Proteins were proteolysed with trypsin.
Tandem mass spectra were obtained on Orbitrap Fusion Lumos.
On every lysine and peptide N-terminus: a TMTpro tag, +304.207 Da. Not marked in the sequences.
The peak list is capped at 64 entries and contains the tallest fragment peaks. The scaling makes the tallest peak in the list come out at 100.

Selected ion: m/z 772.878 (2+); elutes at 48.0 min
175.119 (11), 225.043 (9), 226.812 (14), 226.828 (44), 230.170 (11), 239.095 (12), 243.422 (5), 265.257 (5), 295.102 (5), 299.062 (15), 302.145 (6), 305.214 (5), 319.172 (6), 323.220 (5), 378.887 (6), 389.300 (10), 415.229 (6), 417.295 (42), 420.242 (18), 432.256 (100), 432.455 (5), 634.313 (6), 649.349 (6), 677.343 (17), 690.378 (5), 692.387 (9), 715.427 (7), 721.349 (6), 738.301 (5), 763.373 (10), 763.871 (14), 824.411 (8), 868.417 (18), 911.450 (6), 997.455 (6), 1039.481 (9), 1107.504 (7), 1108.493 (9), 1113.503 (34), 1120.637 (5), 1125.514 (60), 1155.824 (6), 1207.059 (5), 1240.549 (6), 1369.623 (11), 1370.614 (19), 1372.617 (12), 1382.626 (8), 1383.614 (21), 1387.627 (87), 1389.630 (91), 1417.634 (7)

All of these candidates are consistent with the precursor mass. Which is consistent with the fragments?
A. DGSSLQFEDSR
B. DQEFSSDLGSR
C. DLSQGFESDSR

Final answer: B, DQEFSSDLGSR. Matches among the b and y ions: 4 for A, 13 for B and 4 for C.

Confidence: very strong, 99%
What each peak is: 175.119 y_1 +R, 319.172 y_3 +GS, 432.256 y_4 +L, 634.313 y_6 +SD, 721.349 y_7 +S, 868.417 y_8 +F, 997.455 y_9 +E, 1125.514 y_10 +Q, 420.242 b_1 +D, 677.343 b_3 +QE, 824.411 b_4 +F, 911.450 b_5 +S, 1113.503 b_7 +SD, 302.145 y_3-NH3, 415.229 y_4-NH3, 1107.504 y_10-H2O, 1108.493 y_10-NH3, 649.349 a_3, 763.871 prec-H2O^2+, 305.214 intact tag